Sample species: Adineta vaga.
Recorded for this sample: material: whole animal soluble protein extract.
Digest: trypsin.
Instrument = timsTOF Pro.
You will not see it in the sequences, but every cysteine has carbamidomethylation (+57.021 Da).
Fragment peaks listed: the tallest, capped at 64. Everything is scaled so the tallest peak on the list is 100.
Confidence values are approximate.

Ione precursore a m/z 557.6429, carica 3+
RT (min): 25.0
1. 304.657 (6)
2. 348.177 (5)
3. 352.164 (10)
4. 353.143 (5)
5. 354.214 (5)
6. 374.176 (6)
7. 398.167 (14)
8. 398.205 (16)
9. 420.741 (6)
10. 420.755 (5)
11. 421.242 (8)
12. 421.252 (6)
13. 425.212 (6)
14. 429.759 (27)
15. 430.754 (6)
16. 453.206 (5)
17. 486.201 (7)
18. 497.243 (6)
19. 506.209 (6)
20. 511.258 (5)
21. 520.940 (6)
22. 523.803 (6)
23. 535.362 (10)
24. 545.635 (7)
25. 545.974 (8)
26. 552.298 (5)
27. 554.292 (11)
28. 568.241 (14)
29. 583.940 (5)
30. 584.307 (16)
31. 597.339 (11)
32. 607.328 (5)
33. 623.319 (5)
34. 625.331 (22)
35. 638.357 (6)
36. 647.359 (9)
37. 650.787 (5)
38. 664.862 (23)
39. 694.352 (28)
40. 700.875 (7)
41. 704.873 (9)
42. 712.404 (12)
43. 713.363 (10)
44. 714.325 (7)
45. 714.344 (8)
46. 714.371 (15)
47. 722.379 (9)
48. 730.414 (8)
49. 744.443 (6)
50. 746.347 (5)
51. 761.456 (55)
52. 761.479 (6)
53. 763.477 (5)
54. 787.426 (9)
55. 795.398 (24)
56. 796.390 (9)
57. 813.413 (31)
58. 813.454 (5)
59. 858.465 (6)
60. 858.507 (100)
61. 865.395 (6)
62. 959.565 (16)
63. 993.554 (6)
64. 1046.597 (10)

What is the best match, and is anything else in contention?
* VKDPNASTPPEFLKK | 0.99

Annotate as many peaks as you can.
b6-NH3²⁺	304.657
b7-NH3²⁺	348.177
internal DPNA	398.167
b8-H2O²⁺	398.205
y7-H2O²⁺	420.755
y7-NH3²⁺	421.242
y7²⁺	429.759
y9²⁺	523.803
y4	535.362
b5	554.292
internal PPEFL	584.307
a6	597.339
b6-H2O	607.328
b6	625.331
y12²⁺	664.862
b7-H2O	694.352
internal PPEFLK	712.404
y13-H2O²⁺	713.363
y13²⁺	722.379
y6	761.456
b8-H2O	795.398
b8-NH3	796.390
b8	813.413
y7	858.507
y8	959.565
y9	1046.597

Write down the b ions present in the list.
b5, b6 and b8.

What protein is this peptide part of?
non-specific serine/threonine protein kinase (BJG266_LOCUS27653, A0A815TFI9, Adineta steineri), residues 3449 to 3463; the same sequence is also encoded elsewhere (other genes: 15).

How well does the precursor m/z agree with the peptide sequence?
Calculated m/z 557.6419 implies an error of +1.8 ppm.